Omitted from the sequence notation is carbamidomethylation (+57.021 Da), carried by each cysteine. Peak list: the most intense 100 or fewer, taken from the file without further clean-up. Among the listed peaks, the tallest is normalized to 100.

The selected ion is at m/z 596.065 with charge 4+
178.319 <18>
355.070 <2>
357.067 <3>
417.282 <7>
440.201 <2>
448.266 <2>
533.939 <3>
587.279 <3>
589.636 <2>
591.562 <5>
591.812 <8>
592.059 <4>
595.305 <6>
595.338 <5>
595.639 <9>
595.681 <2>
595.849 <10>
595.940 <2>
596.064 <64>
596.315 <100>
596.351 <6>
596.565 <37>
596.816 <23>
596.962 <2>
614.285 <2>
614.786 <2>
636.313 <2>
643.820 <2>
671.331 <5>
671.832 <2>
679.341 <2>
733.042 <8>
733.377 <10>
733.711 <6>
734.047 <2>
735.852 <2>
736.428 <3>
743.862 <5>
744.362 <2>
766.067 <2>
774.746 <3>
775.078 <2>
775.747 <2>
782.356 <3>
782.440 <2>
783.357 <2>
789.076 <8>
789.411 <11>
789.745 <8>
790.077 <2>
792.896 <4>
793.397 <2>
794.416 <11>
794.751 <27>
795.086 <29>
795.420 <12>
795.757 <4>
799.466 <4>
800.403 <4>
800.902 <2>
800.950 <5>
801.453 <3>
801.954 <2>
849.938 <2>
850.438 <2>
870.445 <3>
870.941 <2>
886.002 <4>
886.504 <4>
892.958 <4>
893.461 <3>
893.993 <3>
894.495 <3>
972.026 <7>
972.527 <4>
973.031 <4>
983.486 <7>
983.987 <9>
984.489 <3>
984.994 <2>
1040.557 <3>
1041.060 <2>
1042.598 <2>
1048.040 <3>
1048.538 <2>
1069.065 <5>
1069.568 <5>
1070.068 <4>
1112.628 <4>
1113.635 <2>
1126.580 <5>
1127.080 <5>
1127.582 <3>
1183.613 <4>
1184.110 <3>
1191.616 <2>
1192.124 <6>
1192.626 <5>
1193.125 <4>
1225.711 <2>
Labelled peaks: 587.279 y11²⁺ | 643.820 y12²⁺ +L | 679.341 y13²⁺ +A | 743.862 y14²⁺ +E | 800.403 y15²⁺ +L | 533.939 y15³⁺ | 849.938 y16²⁺ +V | 733.042 y21³⁺ | 440.201 z4 | 671.331 z13²⁺ | 735.852 z14²⁺ +E | 870.445 z17²⁺ +GVL | 983.486 z19²⁺ +EP | 448.266 b9²⁺ | 417.282 c4 | 799.466 c8 | 1112.628 c11 +LEA | 1225.711 c12 +L | 736.428 c14²⁺ +FV | 800.950 c15²⁺ +E | 886.002 c17²⁺ +LG | 972.026 c19²⁺ +DG | 1040.557 c20²⁺ +H | 1069.065 c21²⁺ +G | 1126.580 c22²⁺ +D | 783.357 z8+H | 591.562 precursor-H2O⁴⁺ | 591.812 precursor-NH3⁴⁺ | 596.064 precursor⁴⁺ | 794.416 precursor³⁺ | 592.059 precursor-NH3⁴⁺+i | 596.315 precursor⁴⁺+i | 596.565 precursor⁴⁺+2i | 596.816 precursor⁴⁺+3i | 671.832 z13²⁺+i | 733.377 y21³⁺+i | 733.711 y21³⁺+2i | 734.047 y21³⁺+3i | 744.362 y14²⁺+i | 794.751 precursor³⁺+i | 795.086 precursor³⁺+2i | 795.420 precursor³⁺+3i | 800.902 y15²⁺+i | 801.453 c15²⁺+i | 801.954 c15²⁺+2i | 850.438 y16²⁺+i | 870.941 z17²⁺+i | 886.504 c17²⁺+i | 972.527 c19²⁺+i | 973.031 c19²⁺+2i | 983.987 z19²⁺+i | 984.489 z19²⁺+2i | 984.994 z19²⁺+3i | 1041.060 c20²⁺+i | 1069.568 c21²⁺+i | 1070.068 c21²⁺+2i | 1113.635 c11+i | 1127.080 c22²⁺+i | 1127.582 c22²⁺+2i
Candidate: ALSKEPGVLEALFVELGDGHGDK, confident
Elemental formula: C106H169N27O35 | Intensity explained: 75%

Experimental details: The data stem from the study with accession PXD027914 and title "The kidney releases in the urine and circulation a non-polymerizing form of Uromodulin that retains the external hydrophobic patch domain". Digest: trypsin. Fragmentation used: EThcD.